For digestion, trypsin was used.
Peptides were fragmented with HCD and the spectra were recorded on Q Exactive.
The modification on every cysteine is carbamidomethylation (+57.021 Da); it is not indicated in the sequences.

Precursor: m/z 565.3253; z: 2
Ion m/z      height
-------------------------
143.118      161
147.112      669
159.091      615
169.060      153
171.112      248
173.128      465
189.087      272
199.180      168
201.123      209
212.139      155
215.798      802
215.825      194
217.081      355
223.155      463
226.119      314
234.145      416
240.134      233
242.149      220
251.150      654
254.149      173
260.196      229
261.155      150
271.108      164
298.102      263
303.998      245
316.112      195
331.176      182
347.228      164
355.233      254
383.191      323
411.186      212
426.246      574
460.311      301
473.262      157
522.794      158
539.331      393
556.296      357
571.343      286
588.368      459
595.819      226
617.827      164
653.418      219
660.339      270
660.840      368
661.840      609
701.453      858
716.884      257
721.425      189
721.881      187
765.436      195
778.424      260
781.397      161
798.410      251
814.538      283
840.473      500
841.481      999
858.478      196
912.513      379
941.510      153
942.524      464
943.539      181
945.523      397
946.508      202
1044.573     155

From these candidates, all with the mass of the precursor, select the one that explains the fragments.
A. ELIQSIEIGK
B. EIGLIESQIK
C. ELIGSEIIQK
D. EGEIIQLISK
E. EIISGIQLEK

Which one? D, EGEIIQLISK. b and y ions matched: 1 for A, 2 for B, 1 for C, 8 for D and 1 for E.

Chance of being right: 99%
Peak labels: {"147.112": "y1", "234.145": "y2", "347.228": "y3", "460.311": "y4", "588.368": "y5", "701.453": "y6", "814.538": "y7", "316.112": "b3", "571.343": "y5-NH3", "169.060": "b2-H2O", "298.102": "b3-H2O", "411.186": "b4-H2O", "355.233": "IIQ internal"}